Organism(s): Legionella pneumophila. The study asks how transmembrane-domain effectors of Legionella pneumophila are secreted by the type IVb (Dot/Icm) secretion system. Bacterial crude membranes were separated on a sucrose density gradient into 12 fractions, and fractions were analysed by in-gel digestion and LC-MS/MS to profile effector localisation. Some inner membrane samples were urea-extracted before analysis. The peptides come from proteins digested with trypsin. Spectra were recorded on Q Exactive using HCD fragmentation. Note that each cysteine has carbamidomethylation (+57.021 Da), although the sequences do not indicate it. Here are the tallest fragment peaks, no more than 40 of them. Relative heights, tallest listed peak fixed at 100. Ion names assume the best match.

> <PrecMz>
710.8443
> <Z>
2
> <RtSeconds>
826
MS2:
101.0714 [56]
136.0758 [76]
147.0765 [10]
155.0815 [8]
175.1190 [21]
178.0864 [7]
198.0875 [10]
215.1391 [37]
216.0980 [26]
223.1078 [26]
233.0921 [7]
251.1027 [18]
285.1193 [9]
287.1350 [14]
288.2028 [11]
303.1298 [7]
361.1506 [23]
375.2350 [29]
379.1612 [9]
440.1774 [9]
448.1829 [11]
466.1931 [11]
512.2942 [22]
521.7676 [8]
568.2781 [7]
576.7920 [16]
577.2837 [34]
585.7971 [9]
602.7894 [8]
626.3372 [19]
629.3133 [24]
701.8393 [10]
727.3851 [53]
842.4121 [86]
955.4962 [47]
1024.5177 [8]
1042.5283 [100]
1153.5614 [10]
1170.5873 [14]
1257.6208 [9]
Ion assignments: {"Q immonium": 101.0714, "Y immonium": 136.0758, "y1": 175.1190, "int(SQ-H2O)": 198.0875, "int(SQ)": 216.0980, "a2": 223.1078, "b2-H2O": 233.0921, "b2": 251.1027, "int(SQS-H2O)": 285.1193, "y2": 288.2028, "int(SQS)": 303.1298, "b3-H2O": 361.1506, "y3": 375.2350, "b3": 379.1612, "b4-H2O": 448.1829, "b4": 466.1931, "y4": 512.2942, "y9++": 521.7676, "y10-H2O++": 576.7920, "y10-NH3++": 577.2837, "y10++": 585.7971, "y5": 626.3372, "y11++": 629.3133, "p-H2O++": 701.8393, "y6": 727.3851, "y7": 842.4121, "y8": 955.4962, "y9-H2O": 1024.5177, "y9": 1042.5283, "y10-NH3": 1153.5614, "y10": 1170.5873, "y11": 1257.6208}
Matches:
1. YSQSLDTNHSLR - 99%
Mods: none; Chemical formula: C59H93N19O22; Bond coverage: 11 of 11; Measured neutral mass: 1419.674 Da